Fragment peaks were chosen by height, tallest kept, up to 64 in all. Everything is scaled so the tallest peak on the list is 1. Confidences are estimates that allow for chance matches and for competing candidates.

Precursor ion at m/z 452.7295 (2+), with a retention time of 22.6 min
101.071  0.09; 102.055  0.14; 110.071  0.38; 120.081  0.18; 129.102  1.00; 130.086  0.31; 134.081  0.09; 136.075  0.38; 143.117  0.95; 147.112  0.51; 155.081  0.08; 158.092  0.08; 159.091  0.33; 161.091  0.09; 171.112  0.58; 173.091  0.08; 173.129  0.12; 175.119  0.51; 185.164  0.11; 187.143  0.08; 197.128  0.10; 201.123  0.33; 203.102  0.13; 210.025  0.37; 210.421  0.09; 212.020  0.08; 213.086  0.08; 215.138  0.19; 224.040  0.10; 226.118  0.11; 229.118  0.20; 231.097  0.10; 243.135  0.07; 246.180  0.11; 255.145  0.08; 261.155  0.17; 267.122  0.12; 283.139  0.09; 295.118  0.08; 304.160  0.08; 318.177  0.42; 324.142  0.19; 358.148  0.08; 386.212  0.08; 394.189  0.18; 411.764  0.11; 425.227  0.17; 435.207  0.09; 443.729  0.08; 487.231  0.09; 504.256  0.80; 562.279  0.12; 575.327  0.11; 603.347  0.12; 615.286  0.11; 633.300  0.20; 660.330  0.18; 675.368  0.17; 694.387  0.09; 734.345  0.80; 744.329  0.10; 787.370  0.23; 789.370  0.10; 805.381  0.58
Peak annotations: 147.112 (y1 +K), 261.155 (y2 +N), 318.177 (y3 +G), 504.256 (y4 +W), 633.300 (y5 +E), 734.345 (y6 +T), 805.381 (y7 +A), 171.112 (b2 +VA), 129.102 (y1-H2O), 130.086 (y1-NH3), 487.231 (y4-NH3), 615.286 (y5-H2O), 787.370 (y7-H2O), 394.189 (y7-H2O++), 143.117 (a2), 155.081 (int. AT-H2O), 173.091 (int. AT), 203.102 (int. TE-CO), 213.086 (int. TE-H2O), 231.097 (int. TE), 358.148 (int. WGN), 102.055 (immonium E), 159.091 (immonium W)
Top hit: VATEWGNK (99%)
Mods: none
Theoretical neutral mass: 903.4450 Da
Share of listed intensity explained: 57%
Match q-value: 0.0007
Residues whose order the peaks leave open: none

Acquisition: Peptides were generated by digestion with trypsin. Acquired on Q Exactive HF.